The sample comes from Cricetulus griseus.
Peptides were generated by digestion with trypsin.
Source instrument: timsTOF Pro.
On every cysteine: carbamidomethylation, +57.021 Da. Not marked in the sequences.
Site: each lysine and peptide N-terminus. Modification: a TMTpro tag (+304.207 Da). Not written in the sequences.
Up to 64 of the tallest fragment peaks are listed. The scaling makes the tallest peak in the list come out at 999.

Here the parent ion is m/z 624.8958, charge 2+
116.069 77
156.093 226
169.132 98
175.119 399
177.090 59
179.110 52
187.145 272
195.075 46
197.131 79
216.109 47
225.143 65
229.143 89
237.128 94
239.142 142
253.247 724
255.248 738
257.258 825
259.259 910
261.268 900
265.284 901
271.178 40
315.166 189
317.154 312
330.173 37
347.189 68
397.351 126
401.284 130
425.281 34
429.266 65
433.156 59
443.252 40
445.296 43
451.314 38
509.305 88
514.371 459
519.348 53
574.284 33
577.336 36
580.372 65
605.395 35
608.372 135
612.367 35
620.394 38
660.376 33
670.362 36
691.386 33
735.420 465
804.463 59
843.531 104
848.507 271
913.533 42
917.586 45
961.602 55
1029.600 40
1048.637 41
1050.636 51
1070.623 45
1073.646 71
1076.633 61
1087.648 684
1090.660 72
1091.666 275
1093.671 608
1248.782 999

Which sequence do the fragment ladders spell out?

The precursor ion (m/z 624.8958, charge 2+) has a neutral mass of 1247.777 Da.

y series read C-terminus first; origin at water plus a proton (19.018):
y1 175.119: +156.101 = R
y3 401.284: +226.165 = maybe L/I + L/I
y4 514.371: +113.087 = L/I
y? 843.531: +329.160 = a gap of unknown composition
Delta (MH+ - last y): 405.25 = T with the terminal +304.21

b series, read from the N-terminus, beginning at a proton (1.007):
b2 519.348: +518.341 = a gap that may be L/I + T, after taking off the terminal +304.21 (this step gives no order)
b3 620.394: +101.046 = T
b4 735.420: +115.026 = D
b5 848.507: +113.087 = L/I
The gap from the last b ion to the whole peptide (MH+, less water) is 382.27, which corresponds to a gap of unknown composition

Across the two ladders, b 519.348 to the complement of y 843.531: 113.09 = L/I

The steps fix TLTDL{226.165}R, where a mass stands for residues that they leave open. L is written for L/I.

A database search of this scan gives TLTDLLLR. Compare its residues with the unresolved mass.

LL accounts for the 226.165 gap (calc. 226.168).
Peptide mass: 1247.777 Da (calculated).

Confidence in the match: confident
Interpreted peaks:
175.119	y1
271.178	y2-NH3
401.284	y3
514.371	y4
519.348	b2
612.367	y5-NH3
620.394	b3
735.420	b4
843.531	y7
848.507	b5
1248.782	p